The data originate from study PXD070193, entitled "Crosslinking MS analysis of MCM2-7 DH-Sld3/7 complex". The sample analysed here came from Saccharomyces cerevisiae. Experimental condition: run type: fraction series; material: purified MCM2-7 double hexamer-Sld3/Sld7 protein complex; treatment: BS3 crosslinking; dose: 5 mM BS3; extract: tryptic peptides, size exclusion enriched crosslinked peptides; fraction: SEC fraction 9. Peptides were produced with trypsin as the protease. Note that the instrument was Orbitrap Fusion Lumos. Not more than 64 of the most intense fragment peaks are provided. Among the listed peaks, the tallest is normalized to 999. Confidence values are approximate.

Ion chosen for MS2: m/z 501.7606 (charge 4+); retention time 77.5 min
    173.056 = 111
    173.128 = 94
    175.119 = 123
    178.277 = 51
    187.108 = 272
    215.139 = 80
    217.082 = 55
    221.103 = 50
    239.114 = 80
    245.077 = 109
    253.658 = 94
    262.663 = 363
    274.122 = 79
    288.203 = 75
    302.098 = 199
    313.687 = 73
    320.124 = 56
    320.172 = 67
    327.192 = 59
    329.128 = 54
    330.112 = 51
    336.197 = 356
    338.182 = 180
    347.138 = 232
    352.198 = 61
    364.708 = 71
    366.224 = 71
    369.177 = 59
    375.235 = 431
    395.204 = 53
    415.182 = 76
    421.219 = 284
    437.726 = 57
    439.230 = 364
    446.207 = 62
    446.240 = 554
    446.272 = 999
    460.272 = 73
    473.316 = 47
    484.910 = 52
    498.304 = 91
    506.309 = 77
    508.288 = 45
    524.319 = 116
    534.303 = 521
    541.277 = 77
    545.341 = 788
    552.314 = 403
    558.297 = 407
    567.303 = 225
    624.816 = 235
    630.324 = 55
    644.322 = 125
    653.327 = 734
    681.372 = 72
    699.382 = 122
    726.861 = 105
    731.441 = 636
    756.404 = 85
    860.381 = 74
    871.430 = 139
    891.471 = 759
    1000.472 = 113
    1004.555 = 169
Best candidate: SLHTLFGDELC[Carbamidomethyl]K[Carboxymethyl]VASLR
Posterior probability: 0.75
Next best: -
Observed mass: 2003.013 Da
Explained peaks:
    173.056 = 111 internal-GD
    173.128 = 94 a2
    175.119 = 123 y1
    178.277 = 51 none
    187.108 = 272 none
    215.139 = 80 internal-TL
    217.082 = 55 internal-DE-CO
    221.103 = 50 internal-HT-H2O
    239.114 = 80 internal-HT
    245.077 = 109 internal-DE
    253.658 = 94 none
    262.663 = 363 none
    274.122 = 79 internal-LC[Carbamidomethyl]
    288.203 = 75 y2
    302.098 = 199 internal-GDE
    313.687 = 73 none
    320.124 = 56 internal-FGD
    320.172 = 67 b3-H2O
    327.192 = 59 none
    329.128 = 54 none
    330.112 = 51 none
    336.197 = 356 none
    338.182 = 180 b3
    347.138 = 232 internal-C[Carbamidomethyl]K[Carboxymethyl]
    352.198 = 61 internal-LHT
    364.708 = 71 none
    366.224 = 71 y6++
    369.177 = 59 none
    375.235 = 431 y3
    395.204 = 53 none
    415.182 = 76 internal-GDEL
    421.219 = 284 b4-H2O
    437.726 = 57 y7-NH3++
    439.230 = 364 b4
    446.207 = 62 internal-C[Carbamidomethyl]K[Carboxymethyl]V
    446.240 = 554 y7++
    446.272 = 999 y4
    460.272 = 73 none
    473.316 = 47 none
    484.910 = 52 y12+++
    498.304 = 91 none
    506.309 = 77 none
    508.288 = 45 none
    524.319 = 116 a5
    534.303 = 521 b5-H2O
    541.277 = 77 none
    545.341 = 788 y5
    552.314 = 403 b5
    558.297 = 407 y9-H2O++
    567.303 = 225 y9++
    624.816 = 235 y10++
    630.324 = 55 none
    644.322 = 125 y11-H2O++
    653.327 = 734 y11++
    681.372 = 72 b6-H2O
    699.382 = 122 b6
    726.861 = 105 y12++
    731.441 = 636 y6
    756.404 = 85 b7
    860.381 = 74 none
    871.430 = 139 b8
    891.471 = 759 y7
    1000.472 = 113 b9
    1004.555 = 169 y8